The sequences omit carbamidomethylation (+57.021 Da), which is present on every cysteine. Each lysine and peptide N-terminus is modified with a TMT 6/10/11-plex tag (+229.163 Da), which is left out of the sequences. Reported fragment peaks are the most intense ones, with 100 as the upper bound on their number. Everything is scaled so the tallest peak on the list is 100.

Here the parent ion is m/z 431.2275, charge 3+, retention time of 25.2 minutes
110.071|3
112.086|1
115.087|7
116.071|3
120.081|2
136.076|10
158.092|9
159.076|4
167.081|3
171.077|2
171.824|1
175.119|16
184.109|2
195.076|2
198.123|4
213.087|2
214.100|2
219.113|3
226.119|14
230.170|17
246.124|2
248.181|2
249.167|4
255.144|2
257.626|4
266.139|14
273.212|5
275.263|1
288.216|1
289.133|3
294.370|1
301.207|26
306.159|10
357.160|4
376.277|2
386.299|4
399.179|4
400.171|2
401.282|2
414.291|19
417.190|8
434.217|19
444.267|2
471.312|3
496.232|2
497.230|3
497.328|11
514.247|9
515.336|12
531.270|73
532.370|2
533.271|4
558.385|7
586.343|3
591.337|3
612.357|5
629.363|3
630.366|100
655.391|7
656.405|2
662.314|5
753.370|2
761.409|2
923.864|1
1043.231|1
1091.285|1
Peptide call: ALTDMPQMR - near certain
Elemental formula: C51[13C]4H95N14[15N]O16S2; Backbone bonds with an ion: 8 of 8; Source protein: Fibrinogen alpha chain (FGA, P02671); Residues: 250-258; Order taken from the database: none
Matched peaks:
* 175.119 = y1
* 306.159 = y2
* 434.217 = y3
* 531.270 = y4
* 266.139 = y4^2
* 662.314 = y5
* 301.207 = b1
* 414.291 = b2
* 515.336 = b3
* 630.366 = b4
* 761.409 = b5
* 158.092 = y1-NH3
* 289.133 = y2-NH3
* 417.190 = y3-NH3
* 514.247 = y4-NH3
* 257.626 = y4-NH3^2
* 497.328 = b3-H2O
* 612.357 = b4-H2O
* 273.212 = a1
* 386.299 = a2
* 198.123 = int PQ-CO
* 226.119 = int PQ
* 357.160 = int MPQ
* 112.086 = immonium R-NH3
* 230.170 = whole tag

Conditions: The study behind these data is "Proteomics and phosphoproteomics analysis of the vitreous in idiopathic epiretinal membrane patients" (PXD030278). In terms of species, the sample is from Homo sapiens. Recorded for this sample: material: vitreous humor. The digestion used trypsin. For these measurements the instrument was Orbitrap Exploris 480 and fragmentation was done by HCD.